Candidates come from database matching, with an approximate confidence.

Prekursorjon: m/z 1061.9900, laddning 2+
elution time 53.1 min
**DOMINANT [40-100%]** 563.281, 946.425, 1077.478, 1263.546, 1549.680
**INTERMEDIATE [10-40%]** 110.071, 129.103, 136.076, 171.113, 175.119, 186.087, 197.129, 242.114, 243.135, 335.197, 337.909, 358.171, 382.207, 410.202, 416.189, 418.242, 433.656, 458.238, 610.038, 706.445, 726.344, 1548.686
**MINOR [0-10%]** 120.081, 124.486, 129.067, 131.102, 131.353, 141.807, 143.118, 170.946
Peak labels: {"y3 +STK": 335.197, "y5 +NN": 563.281, "y6 +Y": 726.344, "y8 +GY": 946.425, "y9 +M": 1077.478, "y10 +W": 1263.546, "y13 +GEV": 1548.686, "b2 +LG": 171.113, "y1-18": 129.103, "b5-17": 410.202, "a2": 143.118, "internal GA": 129.067, "internal GQ": 186.087, "Imm-F": 120.081, "Imm-Y": 136.076, "y13+i": 1549.680}
Peptide: LGAGQFGEVWMGYYNNSTK isolated at M+1
Confidence: strong, 90%
Modifications: none
Molecular formula: C96H136N24O29S
Share of listed intensity explained: 68%
Source protein: Tyrosine-protein kinase Lyn (LYN, P07948)
Residues: 253-271
Organism: Homo sapiens
Neutral mass: 2121.965 Da (M+1 peak)
Residues the ladder does not order: L1-G2, A3-F6, G7-V9, G12-Y13, S17-K19

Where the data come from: The origin of the sample is Homo sapiens. Digest: trypsin. Method used for fragmentation: HCD.